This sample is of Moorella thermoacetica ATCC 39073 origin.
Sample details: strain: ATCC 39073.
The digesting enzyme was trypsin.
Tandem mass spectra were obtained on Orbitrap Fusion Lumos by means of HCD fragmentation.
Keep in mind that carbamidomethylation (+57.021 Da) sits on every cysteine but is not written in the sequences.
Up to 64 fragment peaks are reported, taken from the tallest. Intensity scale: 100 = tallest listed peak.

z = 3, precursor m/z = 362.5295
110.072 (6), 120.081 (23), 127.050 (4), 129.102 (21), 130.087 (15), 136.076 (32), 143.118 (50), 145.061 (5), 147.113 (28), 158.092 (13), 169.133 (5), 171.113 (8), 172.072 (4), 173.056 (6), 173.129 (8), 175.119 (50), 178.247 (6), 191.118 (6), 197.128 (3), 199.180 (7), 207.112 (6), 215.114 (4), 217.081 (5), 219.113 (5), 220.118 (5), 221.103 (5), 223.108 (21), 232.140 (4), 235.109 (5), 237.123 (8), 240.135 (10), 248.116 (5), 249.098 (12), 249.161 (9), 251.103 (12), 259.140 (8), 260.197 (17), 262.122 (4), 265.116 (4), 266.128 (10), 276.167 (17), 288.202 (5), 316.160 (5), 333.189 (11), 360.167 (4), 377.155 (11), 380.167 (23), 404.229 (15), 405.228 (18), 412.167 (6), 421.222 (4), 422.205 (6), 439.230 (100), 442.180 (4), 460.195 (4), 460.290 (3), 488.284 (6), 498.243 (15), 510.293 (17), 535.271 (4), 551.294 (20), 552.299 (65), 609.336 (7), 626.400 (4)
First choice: QHNPVSYIK, probability 0.50 / QHNPVSYLK, probability 0.50
I/L variants: identical fragment masses.
What each peak is for the leading candidate: 147.113: y1; 260.197: y2; 510.293: y4; 266.128: b2; 380.167: b3; 129.102: y1-H2O; 130.087: y1-NH3; 248.116: b2-H2O; 249.098: b2-NH3; 460.195: b4-NH3; 110.072: immonium H; 136.076: immonium Y